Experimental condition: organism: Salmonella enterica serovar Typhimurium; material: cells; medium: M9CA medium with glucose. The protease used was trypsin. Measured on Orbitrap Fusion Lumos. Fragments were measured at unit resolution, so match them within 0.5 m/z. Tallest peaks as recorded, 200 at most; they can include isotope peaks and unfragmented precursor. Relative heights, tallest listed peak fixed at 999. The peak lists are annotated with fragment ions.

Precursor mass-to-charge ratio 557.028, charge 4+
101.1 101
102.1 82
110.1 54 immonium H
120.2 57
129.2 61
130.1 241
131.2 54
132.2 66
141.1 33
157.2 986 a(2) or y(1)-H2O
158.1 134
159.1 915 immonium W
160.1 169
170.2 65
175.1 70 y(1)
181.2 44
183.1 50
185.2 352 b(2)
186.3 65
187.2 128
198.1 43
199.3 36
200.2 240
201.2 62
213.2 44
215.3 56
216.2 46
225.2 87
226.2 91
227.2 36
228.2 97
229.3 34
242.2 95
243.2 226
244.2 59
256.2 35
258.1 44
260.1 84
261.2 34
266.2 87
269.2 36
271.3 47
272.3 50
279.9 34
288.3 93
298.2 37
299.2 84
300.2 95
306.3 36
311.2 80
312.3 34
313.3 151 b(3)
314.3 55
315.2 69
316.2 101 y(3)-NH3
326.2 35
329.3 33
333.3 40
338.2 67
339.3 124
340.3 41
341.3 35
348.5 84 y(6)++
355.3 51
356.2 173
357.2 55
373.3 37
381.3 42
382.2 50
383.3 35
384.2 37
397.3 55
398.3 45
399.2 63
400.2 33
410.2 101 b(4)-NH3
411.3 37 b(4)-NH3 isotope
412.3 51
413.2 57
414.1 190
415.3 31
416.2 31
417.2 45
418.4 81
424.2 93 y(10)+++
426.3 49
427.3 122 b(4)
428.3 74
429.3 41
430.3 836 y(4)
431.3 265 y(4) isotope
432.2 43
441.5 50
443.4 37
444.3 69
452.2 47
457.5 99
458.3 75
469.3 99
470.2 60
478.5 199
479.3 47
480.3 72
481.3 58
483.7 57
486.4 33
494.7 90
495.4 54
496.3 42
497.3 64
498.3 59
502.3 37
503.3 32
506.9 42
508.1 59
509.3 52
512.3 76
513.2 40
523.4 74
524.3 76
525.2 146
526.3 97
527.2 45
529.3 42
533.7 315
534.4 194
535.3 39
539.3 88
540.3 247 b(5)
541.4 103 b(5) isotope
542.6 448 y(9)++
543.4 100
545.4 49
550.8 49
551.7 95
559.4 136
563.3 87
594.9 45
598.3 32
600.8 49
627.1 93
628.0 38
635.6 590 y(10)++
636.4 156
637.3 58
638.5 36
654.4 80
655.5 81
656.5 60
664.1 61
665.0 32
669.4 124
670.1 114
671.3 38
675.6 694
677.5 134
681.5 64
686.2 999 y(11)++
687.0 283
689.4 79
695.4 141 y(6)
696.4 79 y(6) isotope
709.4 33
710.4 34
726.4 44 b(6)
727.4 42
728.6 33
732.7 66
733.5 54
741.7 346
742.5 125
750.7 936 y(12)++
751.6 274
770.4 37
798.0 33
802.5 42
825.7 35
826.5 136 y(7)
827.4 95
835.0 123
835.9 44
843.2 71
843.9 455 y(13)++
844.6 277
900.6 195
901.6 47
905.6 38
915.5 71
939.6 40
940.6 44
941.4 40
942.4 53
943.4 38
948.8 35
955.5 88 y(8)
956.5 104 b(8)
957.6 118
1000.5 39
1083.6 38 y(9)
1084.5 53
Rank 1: ALQNLWETWQEMHKPGTR
Confidence in the match: 99%
Mods: none; Chemical formula: C99H149N29O28S; Share of listed intensity explained: 39%; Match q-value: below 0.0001; Observed mass: 2224.083 Da; Order not shown by the fragments: A1-L2, H13-K14, P15-T17